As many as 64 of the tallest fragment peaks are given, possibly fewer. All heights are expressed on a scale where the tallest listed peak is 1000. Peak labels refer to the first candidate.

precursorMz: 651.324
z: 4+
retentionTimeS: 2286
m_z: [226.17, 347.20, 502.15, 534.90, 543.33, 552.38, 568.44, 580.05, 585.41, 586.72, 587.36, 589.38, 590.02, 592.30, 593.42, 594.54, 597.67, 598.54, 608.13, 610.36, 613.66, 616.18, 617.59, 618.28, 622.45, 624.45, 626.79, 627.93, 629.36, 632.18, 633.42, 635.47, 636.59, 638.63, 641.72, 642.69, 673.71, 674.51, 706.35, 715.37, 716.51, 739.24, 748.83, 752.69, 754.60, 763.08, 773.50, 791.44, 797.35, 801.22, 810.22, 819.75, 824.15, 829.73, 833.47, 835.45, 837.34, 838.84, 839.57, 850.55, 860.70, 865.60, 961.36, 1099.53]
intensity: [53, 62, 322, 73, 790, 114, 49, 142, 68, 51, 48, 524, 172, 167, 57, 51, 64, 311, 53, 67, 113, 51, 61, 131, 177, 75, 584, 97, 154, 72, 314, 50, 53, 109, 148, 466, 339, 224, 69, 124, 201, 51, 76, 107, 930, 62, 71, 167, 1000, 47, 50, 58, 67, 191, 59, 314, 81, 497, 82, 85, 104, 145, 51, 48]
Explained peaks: 226.17 (y3++ +IYR) | 552.38 (y4 +T) | 865.60 (y7 +EAI) | 752.69 (y12++) | 502.15 (y12+++) | 589.38 (y14+++ +FD) | 673.71 (y16+++ +HD) | 716.51 (y17+++ +E) | 797.35 (y19+++ +KN) | 835.45 (y20+++ +N) | 585.41 (b5) | 837.34 (b7 +HD) | 1099.53 (b9 +FD) | 706.35 (b11++ +RR) | 580.05 (b14+++ +PND) | 860.70 (b14-H2O++) | 754.60 (y18+++ or b12++)
Best match: VNKNEHDFDRRPNDEAITIYR
Est. probability: 99%
Chemical formula: C111H172N36O37 | Theoretical neutral mass: 2601.2684 Da | Bond coverage: 10 of 20 | Source protein: Uncharacterized protein (NWMN_0314, A0A0H3K6U2) | Position in protein: 243-263 | Observed mass: 2601.267 Da | Stretches of unproven order: K3-N4, H6-D7, F8-D9, P12-D14, E15-I17, I19-R21

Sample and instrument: Organism: Staphylococcus aureus subsp. aureus str. Newman. Conditions of this sample: strain: Newman; material: cells; medium: chemically defined medium without methionine; treatment: methionine addition after methionine deprivation; dose: 10 mM methionine; time: 240 min after methionine addition; method: Orbitrap Elite, label-free. Protease: trypsin. The fragmentation method was CID. Expect fragment mass errors of up to 0.5 m/z.